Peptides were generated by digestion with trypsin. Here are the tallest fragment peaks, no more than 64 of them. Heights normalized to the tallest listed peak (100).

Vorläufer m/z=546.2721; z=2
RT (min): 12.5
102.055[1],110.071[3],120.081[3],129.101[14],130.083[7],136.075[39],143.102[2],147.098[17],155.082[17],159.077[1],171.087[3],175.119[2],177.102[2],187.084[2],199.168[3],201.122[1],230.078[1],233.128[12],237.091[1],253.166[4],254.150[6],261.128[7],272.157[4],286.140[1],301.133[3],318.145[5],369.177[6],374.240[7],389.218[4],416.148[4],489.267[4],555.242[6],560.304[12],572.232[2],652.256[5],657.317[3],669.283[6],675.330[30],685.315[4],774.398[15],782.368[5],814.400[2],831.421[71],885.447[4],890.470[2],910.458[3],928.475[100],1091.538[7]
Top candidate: YPGVDADNIK (99%)
Mods: none | Mass error: +0.1 ppm | Share of listed intensity explained: 78% | Cleavages seen: 7 of 9 | Neutral mass: 1090.530 Da | Stretches of unproven order: N8-K10
Explained peaks:
102.055[1] unassigned,110.071[3] unassigned,120.081[3] unassigned,129.101[14] y1-H2O,130.083[7] unassigned,136.075[39] Imm-Y,143.102[2] unassigned,147.098[17] unassigned,155.082[17] internal PG,159.077[1] unassigned,171.087[3] unassigned,175.119[2] unassigned,177.102[2] unassigned,187.084[2] unassigned,199.168[3] unassigned,201.122[1] unassigned,230.078[1] internal DN,233.128[12] a2,237.091[1] unassigned,253.166[4] unassigned,254.150[6] internal PGV,261.128[7] unassigned,272.157[4] unassigned,286.140[1] internal VDA,301.133[3] unassigned,318.145[5] b3,369.177[6] internal PGVD,374.240[7] y3,389.218[4] unassigned,416.148[4] unassigned,489.267[4] y4,555.242[6] internal PGVDAD,560.304[12] y5,572.232[2] unassigned,652.256[5] unassigned,657.317[3] y6-H2O,669.283[6] unassigned,675.330[30] y6,685.315[4] unassigned,774.398[15] y7,782.368[5] unassigned,814.400[2] y8-NH3,831.421[71] y8,885.447[4] unassigned,890.470[2] unassigned,910.458[3] y9-H2O,928.475[100] y9,1091.538[7] precursor